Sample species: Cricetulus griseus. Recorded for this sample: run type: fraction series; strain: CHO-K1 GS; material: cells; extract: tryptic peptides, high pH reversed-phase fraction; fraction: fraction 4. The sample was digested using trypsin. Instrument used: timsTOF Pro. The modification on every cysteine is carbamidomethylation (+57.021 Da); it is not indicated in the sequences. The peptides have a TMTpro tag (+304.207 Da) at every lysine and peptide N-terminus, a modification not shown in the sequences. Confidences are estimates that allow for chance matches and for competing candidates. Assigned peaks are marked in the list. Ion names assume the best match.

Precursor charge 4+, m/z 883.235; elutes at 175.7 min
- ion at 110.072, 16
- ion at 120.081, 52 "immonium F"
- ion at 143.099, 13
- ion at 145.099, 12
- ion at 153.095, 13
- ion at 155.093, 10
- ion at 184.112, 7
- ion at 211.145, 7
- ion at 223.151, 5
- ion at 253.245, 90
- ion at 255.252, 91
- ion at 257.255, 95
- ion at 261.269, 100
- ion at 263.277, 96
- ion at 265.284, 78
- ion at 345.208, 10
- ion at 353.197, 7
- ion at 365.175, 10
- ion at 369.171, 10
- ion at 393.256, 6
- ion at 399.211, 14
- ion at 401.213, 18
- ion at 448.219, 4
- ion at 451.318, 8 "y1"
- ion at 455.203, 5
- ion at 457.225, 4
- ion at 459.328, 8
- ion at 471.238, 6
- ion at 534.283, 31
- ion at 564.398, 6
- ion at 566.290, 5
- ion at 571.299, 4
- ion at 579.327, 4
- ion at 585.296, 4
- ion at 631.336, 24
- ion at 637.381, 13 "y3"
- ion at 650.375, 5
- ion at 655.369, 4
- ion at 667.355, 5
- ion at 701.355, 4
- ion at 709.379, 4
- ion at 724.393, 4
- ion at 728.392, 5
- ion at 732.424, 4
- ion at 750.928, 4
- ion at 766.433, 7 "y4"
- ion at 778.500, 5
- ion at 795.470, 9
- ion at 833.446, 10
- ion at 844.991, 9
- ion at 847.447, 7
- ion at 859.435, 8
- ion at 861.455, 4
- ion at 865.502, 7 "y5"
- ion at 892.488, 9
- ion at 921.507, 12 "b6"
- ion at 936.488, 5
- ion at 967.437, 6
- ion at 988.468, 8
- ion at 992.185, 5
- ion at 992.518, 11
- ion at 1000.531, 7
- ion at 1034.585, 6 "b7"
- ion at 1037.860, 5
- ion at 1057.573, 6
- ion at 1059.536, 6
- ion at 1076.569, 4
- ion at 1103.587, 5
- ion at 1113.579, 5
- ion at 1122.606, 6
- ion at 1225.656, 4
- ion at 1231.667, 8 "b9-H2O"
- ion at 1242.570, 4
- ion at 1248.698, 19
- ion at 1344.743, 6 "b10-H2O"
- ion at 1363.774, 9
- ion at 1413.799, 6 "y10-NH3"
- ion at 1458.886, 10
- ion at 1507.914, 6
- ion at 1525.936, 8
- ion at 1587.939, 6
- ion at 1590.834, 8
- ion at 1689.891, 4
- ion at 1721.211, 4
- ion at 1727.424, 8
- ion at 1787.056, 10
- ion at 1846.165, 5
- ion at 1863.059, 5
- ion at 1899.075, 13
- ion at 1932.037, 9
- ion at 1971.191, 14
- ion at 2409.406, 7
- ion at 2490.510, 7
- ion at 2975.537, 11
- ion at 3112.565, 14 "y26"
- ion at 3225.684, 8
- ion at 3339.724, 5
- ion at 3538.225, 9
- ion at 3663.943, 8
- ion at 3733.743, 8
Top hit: LLMSDGLNTLSSFMLATQLNPLVEGEK
Reliability: 90%
PTMs: only the fixed ones
Formula: C144[13C]14H263N33[15N]4O48S2
Calculated mass: 3528.9069 Da
Matched intensity: 10%
Bonds covered: 7 of 26
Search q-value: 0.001
Species: Cricetulus griseus
Observed mass: 3528.911 Da
Order taken from the database: L2-G6, N8-L22, G25-E26